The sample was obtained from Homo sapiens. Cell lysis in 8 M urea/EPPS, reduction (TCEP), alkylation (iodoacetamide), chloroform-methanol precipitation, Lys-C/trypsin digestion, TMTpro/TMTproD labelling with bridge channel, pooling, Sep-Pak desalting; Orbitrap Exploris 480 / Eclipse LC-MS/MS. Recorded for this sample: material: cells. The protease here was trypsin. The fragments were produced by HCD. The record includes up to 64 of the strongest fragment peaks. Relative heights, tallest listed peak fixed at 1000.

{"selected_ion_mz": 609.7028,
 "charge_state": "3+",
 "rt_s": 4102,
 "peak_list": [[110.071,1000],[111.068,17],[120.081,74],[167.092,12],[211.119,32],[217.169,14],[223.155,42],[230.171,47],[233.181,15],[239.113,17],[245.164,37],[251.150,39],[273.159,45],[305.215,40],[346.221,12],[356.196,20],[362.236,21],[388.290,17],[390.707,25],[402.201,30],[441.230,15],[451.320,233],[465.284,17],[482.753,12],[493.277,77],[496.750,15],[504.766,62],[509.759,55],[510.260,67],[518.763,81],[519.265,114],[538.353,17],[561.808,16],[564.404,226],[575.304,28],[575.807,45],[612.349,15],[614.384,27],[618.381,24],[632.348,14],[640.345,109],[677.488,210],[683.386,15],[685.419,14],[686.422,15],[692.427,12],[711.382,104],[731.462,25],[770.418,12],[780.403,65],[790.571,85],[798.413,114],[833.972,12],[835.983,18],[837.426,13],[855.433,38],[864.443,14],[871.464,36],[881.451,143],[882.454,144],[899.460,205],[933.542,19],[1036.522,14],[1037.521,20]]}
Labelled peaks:
y(1)	451.32
y(2)	564.40
y(3)	677.49
y(4)	790.57
b(1)	362.24
b(2)	493.28
b(3)	640.35
b(4)	711.38
b(5)	798.41
b(6)	899.46
b(7)	1036.52
b(7)^2	518.76
b(8)^2	575.30
b(5)-H2O	780.40
b(6)-H2O	881.45
b(7)-H2O^2	509.76
a(2)	465.28
a(3)	612.35
a(4)	683.39
a(5)	770.42
a(6)	871.46
int(TH-CO)	211.12
int(HL-CO)	223.16
int(TH)	239.11
int(HL)	251.15
imm(H)	110.07
imm(F)	120.08
tag ion	305.22
b(7)-H2O^2 isotope	510.26
b(7)^2 isotope	519.27
b(8)^2 isotope	575.81
b(6)-H2O isotope	882.45
b(7) isotope	1037.52
Candidates, best first:
* [TMTpro]-GMFASTHLILK[TMTpro] isolated at M+1 (prob. 90%)
Mods: a TMTpro tag on the N-terminus and a TMTpro tag on K11
Chemical formula: C72[13C]14H142N16[15N]4O20S
Observed mass: 1826.087 Da (M+1 peak)